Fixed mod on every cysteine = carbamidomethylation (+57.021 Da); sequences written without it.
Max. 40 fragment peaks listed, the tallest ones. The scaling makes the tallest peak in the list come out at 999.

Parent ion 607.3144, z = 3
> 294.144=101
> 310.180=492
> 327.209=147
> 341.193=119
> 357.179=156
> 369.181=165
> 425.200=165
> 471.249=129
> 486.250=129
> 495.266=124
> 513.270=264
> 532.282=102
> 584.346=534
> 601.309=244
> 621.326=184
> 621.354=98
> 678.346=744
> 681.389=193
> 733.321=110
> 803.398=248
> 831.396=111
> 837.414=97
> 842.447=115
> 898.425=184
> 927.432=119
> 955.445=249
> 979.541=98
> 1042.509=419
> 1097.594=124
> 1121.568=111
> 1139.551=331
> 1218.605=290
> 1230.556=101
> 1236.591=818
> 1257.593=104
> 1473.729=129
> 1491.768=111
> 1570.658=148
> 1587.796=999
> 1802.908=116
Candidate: VKQDLPPSGGYGPVDYK (0.99)
Chemical formula: C83H126N20O26
Intensity explained: 49%
Backbone bonds with an ion: 10 of 16
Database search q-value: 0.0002
From protein: NADH dehydrogenase [ubiquinone] 1 alpha subcomplex subunit 13 (ndufa13.L, Q66KN4)
Protein positions: 6-22
Protein's organism: Xenopus laevis
Precursor neutral mass: 1818.921 Da
Identified fragments:
> 294.144=101 = n/a
> 310.180=492 = y2
> 327.209=147 = n/a
> 341.193=119 = n/a
> 357.179=156 = int. QDL
> 369.181=165 = n/a
> 425.200=165 = y3
> 471.249=129 = b4
> 486.250=129 = n/a
> 495.266=124 = n/a
> 513.270=264 = n/a
> 532.282=102 = n/a
> 584.346=534 = b5
> 601.309=244 = parent-H2O^3
> 621.326=184 = y5
> 621.354=98 = n/a
> 678.346=744 = y6
> 681.389=193 = b6
> 733.321=110 = n/a
> 803.398=248 = n/a
> 831.396=111 = n/a
> 837.414=97 = b16^2
> 842.447=115 = n/a
> 898.425=184 = y8
> 927.432=119 = n/a
> 955.445=249 = y9
> 979.541=98 = n/a
> 1042.509=419 = n/a
> 1097.594=124 = n/a
> 1121.568=111 = n/a
> 1139.551=331 = y11
> 1218.605=290 = n/a
> 1230.556=101 = n/a
> 1236.591=818 = y12
> 1257.593=104 = n/a
> 1473.729=129 = n/a
> 1491.768=111 = n/a
> 1570.658=148 = n/a
> 1587.796=999 = n/a
> 1802.908=116 = n/a

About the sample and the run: The sample under study is from Xenopus laevis. Peptides were produced with trypsin as the protease. Acquired on TripleTOF 4600.